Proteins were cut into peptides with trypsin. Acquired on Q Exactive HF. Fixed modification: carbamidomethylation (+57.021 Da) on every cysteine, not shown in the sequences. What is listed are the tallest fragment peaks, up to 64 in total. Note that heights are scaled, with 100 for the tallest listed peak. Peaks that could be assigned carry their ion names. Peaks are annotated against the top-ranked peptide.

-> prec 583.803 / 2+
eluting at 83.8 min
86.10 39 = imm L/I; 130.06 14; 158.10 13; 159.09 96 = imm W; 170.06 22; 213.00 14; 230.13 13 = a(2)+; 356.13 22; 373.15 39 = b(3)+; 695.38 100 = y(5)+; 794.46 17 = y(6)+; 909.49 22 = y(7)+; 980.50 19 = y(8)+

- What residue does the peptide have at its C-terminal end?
  Residue: arginine (R).

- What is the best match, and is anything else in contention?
  #1 WADVPFYLR	99%